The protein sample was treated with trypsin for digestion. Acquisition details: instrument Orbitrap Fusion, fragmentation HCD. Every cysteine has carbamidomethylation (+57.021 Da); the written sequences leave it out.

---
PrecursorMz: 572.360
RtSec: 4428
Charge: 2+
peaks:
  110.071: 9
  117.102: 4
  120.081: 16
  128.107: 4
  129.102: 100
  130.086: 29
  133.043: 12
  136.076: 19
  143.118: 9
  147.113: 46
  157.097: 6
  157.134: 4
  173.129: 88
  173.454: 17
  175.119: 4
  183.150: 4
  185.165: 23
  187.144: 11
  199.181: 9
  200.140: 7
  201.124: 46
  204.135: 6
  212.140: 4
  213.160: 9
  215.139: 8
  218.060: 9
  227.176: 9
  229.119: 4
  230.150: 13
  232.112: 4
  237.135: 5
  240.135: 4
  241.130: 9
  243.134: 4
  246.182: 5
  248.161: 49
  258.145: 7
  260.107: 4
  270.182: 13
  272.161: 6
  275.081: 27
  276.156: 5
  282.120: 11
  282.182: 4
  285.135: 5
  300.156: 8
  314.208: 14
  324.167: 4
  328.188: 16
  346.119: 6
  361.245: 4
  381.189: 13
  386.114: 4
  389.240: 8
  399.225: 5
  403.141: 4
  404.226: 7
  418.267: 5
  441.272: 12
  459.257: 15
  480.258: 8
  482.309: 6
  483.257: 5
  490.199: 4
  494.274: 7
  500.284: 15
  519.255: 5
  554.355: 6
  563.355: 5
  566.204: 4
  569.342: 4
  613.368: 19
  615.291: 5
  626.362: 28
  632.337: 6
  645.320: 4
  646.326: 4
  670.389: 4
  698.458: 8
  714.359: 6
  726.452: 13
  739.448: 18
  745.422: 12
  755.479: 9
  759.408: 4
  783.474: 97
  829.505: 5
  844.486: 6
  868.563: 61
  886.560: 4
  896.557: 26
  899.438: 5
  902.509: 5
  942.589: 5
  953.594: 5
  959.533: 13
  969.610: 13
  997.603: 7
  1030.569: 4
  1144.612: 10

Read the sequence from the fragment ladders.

The precursor has m/z 572.360 and charge 2+, which gives a neutral mass of 1142.705 Da.

y series | from C-terminus | start H2O + H+ (19.018):
y1 147.113: +128.095 = K
y2 248.161: +101.048 = T
y3 361.245: +113.084 = L/I
y4 418.267: +57.022 = G
y(n) 886.560: +468.293 = a gap, not read here
The last y ion falls 257.15 short of MH+, which corresponds to a mass that would fit E + K, or R + T

Take a proton (1.007) as the start and read the b series from the N-terminus:
b(n) 500.284: +499.277 = a gap, not read here
b(n) 613.368: +113.084 = L/I
b(n) 726.452: +113.084 = L/I
b(n) 783.474: +57.022 = G
b(n) 896.557: +113.083 = L/I
b(n) 997.603: +101.046 = T
Remaining mass between the last b ion and MH+ - H2O: 128.10 = K

b 500.284 plus y 886.560 differs from the neutral mass plus two protons by 242.12 = a mass that would fit E + L/I, or K + N

That gives (257.15 Da)(242.12 Da)LLGLTK; these steps do not settle the rest. Any L could be I.

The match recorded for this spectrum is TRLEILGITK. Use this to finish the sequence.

TR weighs 257.149, for the gap of 257.15.
LE weighs 242.127, for the gap of 242.12.
Its calculated mass is 1142.702 Da, and the precursor gives 1142.705.

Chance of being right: 0.99
Ions assigned: y1-H2O at 129.102; b7 at 783.474; a8 at 868.563; y2 at 248.161; y1 at 147.113; y1-NH3 at 130.086; b8 at 896.557; b5 at 613.368; b4 at 500.284; y6-NH3^2 at 314.208; y2-H2O at 230.150; a9 at 969.610; b6 at 726.452; a7 at 755.479; b2-NH3 at 241.130; a6 at 698.458; b9 at 997.603; internal GIT at 272.161; b4-NH3 at 483.257; y4 at 418.267; p-H2O^2 at 563.355; y8 at 886.560; y3 at 361.245
Probably mixed in: SILVCGGAGYIGSHVVK, 3+, precursor 572.98. Ions: b2 at 201.124; y2 at 246.182; y4 at 482.309; y5 at 569.342; y6 at 626.362; y7 at 739.448; y8 at 902.509; y9 at 959.533; y10 at 1030.569; y12 at 1144.612